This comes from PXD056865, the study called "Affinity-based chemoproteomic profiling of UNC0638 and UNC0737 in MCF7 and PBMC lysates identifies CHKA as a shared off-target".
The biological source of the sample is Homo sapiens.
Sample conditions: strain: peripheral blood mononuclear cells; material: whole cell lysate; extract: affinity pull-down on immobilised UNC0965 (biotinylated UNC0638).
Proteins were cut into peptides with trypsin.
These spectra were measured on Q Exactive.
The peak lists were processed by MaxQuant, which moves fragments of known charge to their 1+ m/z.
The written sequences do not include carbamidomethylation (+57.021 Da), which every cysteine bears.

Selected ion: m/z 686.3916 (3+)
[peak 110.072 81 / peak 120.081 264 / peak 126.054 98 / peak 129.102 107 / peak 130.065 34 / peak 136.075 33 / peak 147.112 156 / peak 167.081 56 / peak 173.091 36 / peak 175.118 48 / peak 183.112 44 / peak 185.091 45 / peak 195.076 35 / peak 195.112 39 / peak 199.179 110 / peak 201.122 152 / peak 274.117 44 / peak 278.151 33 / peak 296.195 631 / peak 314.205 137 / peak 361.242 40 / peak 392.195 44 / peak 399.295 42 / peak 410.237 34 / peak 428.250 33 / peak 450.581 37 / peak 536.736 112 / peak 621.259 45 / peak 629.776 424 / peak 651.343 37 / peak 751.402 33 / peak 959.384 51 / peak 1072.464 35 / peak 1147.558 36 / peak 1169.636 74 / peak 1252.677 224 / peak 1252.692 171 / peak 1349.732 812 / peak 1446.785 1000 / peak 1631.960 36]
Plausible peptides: {"LSLIPSPPPGPLHLVFNMK": 0.99}
Modifications: none
Molecular formula: C98H157N23O23S
Monoisotopic mass: 2056.1543 Da
Precursor error: -0.7 ppm
Explained intensity: 70%
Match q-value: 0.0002
Protein: DENN domain-containing protein 3 (DENND3, A2RUS2)
Marked peaks: 110.072 [imm(H)]; 120.081 [imm(F)]; 129.102 [y1-18]; 147.112 [y1]; 167.081 [internal PS-18]; 183.112 [b2-18]; 185.091 [internal PS]; 195.112 [internal PP]; 201.122 [b2]; 278.151 [y2]; 296.195 [b3-18]; 314.205 [b3]; 392.195 [y3]; 1252.677 [y11]; 1349.732 [y12]; 1446.785 [y13]